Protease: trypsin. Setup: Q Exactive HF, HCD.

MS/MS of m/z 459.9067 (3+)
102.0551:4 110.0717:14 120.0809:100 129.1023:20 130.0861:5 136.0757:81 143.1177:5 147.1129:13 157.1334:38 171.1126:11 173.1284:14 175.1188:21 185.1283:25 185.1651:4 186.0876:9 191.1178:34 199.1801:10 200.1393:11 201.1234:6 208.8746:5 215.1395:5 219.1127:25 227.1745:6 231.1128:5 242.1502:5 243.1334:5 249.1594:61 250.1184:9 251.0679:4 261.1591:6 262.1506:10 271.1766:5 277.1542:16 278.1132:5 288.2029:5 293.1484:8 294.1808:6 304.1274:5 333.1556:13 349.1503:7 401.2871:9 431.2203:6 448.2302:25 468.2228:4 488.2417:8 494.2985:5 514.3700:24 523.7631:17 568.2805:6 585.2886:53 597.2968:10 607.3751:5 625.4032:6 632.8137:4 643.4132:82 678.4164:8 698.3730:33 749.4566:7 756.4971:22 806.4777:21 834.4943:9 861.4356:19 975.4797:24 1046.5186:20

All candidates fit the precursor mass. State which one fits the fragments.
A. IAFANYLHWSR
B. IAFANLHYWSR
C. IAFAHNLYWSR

(A)
For the b and y ions, the match counts are 15 for A, 12 for B and 10 for C.

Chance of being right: 0.99
Identified fragments:
| m/z | ion |
|---|---|
| 175.1188 | y1 |
| 262.1506 | y2 |
| 448.2302 | y3 |
| 585.2886 | y4 |
| 293.1484 | y4++ |
| 698.3730 | y5 |
| 861.4356 | y6 |
| 431.2203 | y6++ |
| 975.4797 | y7 |
| 488.2417 | y7++ |
| 1046.5186 | y8 |
| 523.7631 | y8++ |
| 597.2968 | y9++ |
| 632.8137 | y10++ |
| 185.1283 | b2 |
| 157.1334 | a2 |
| 186.0876 | internal AN |
| 191.1178 | internal AF-CO |
| 219.1127 | internal AF |
| 250.1184 | internal NY-CO |
| 278.1132 | internal NY |
| 333.1556 | internal FAN |
| 349.1503 | internal ANY |
| 110.0717 | immonium H |
| 120.0809 | immonium F |
| 136.0757 | immonium Y |
Likely also present: YLEIILR, charge 2, m/z 460.28; its peaks: b2 277.1542, y2 288.2029, y3 401.2871, y4 514.3700, y5 643.4132, y6 756.4971